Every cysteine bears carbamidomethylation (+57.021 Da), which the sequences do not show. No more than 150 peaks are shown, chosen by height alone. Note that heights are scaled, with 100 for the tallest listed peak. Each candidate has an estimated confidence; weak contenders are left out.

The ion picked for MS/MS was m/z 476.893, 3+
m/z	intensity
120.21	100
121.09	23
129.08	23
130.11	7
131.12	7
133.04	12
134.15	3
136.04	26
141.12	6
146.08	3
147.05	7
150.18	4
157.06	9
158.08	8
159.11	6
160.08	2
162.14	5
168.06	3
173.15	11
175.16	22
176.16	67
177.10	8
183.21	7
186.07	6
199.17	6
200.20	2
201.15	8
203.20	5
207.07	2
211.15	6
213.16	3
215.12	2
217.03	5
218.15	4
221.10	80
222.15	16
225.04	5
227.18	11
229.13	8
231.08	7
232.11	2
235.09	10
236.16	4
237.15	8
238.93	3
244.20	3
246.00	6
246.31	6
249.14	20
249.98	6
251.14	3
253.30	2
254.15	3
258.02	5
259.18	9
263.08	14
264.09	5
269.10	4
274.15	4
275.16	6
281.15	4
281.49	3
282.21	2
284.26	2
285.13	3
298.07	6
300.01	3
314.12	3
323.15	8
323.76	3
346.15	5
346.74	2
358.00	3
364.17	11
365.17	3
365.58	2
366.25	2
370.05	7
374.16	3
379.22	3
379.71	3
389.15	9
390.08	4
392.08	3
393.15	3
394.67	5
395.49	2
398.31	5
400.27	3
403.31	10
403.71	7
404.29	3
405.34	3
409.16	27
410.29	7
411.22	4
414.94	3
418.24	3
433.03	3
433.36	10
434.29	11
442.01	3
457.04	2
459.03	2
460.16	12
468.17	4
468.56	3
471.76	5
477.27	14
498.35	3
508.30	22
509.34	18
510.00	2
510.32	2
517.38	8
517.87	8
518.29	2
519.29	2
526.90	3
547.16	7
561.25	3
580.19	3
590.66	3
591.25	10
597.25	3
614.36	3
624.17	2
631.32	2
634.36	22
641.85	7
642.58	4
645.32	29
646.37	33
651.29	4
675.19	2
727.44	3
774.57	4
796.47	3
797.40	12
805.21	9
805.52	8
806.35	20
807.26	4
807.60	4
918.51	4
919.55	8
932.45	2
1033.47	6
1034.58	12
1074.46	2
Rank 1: FTFDLCHVYAR
Conf.: secure, 99%
Calculated mass: 1427.6656 Da; Neutral mass: 1427.657 Da; Residues whose order the peaks leave open: F1-T2, Y9-A10
Fragment matches: imm F at 120.21 | imm Y at 136.04 | y1-H2O at 157.06 | y1 at 175.16 | a2 at 221.10 | b2 at 249.14 | y6++ at 403.31 | y3 at 409.16 | y3 isotope at 410.29 | y7++ at 460.16 | y4 at 508.30 | y8++ at 517.38 | y9++ at 591.25 | y5 at 645.32 | y6 at 805.52 | y7 at 918.51 | y8 at 1033.47

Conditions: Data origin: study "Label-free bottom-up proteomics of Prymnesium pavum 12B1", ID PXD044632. Organism: Prymnesium parvum. The sample: strain: 12B1; material: lyophilized cell pellet; extract: tryptic peptides (urea/SDS lysate). The proteins had been digested by trypsin. Acquired on Orbitrap Fusion with HCD. Fragment masses are of low resolution, good to about 0.5 m/z.